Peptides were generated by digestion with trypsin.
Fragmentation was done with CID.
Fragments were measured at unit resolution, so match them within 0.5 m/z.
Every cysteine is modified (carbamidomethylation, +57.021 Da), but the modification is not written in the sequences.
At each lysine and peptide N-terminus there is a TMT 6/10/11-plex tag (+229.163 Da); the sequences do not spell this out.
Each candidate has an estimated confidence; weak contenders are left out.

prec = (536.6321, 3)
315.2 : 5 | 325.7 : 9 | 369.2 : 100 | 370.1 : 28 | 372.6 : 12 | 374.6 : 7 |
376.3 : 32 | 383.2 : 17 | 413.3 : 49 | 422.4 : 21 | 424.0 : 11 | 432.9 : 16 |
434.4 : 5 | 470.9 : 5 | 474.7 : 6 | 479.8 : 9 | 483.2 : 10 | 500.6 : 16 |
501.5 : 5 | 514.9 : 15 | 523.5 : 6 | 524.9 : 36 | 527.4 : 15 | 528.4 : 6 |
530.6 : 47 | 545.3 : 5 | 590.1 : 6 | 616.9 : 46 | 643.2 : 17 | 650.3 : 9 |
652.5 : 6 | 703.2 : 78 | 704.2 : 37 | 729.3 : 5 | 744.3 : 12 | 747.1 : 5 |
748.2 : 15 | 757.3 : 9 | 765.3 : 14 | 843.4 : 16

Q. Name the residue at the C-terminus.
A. Lysine, written K.

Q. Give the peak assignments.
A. 376.3 y1; 650.3 y3; 325.7 y3^2; 765.3 y4; 383.2 y4^2; 432.9 y5^2; 483.2 y6^2; 643.2 b4; 744.3 b5; 372.6 b5^2; 843.4 b6; 422.4 b6^2; 479.8 b7^2; 616.9 b9^2; 413.3 b6-18^2; 470.9 b7-18^2; 530.6 prec-18^3

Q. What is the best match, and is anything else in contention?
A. VNSITVDNCK
Estimated confidence: 99%

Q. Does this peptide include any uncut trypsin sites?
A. The peptide contains none.